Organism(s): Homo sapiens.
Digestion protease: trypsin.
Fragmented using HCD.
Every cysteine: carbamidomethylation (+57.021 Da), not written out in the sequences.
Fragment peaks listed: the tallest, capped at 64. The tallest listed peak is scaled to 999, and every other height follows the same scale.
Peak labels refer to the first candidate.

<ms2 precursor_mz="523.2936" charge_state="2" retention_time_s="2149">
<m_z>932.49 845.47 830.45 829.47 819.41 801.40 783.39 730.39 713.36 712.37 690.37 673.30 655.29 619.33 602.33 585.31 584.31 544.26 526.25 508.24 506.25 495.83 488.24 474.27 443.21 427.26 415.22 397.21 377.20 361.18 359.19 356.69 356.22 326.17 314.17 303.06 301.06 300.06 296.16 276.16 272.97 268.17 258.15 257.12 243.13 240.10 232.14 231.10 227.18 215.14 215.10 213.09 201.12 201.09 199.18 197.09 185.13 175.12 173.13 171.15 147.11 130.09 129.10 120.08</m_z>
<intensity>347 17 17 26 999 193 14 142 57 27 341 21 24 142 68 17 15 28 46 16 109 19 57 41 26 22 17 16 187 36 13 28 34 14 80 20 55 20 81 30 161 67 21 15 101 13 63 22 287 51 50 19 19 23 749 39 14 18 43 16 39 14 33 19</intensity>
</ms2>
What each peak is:
| m/z | ion |
|---|---|
| 147.11 | y1 |
| 276.16 | y2 |
| 377.20 | y3 |
| 506.25 | y4 |
| 619.33 | y5 |
| 690.37 | y6 |
| 819.41 | y7 |
| 932.49 | y8 |
| 227.18 | b2 |
| 356.22 | b3 |
| 427.26 | b4 |
| 129.10 | y1-H2O |
| 130.09 | y1-NH3 |
| 258.15 | y2-H2O |
| 359.19 | y3-H2O |
| 488.24 | y4-H2O |
| 801.40 | y7-H2O |
| 199.18 | a2 |
| 185.13 | AL internal |
| 201.09 | EA internal |
| 213.09 | ET-H2O internal |
| 215.14 | LE-CO internal |
| 231.10 | ET internal |
| 243.13 | LE internal |
| 296.16 | LEA-H2O internal |
| 314.17 | LEA internal |
| 415.22 | ALET internal |
| 443.21 | EALE internal |
Hits: {"ILEALETEK": "99%"}
Mods: none | Formula: C46H80N10O17 | Calculated monoisotopic mass: 1044.5703 Da | Mass error: +2.3 ppm | Explained intensity: 76% | Bonds covered: 8 of 8 | Species: Homo sapiens | Measured neutral mass: 1044.573 Da | Order not shown by the fragments: none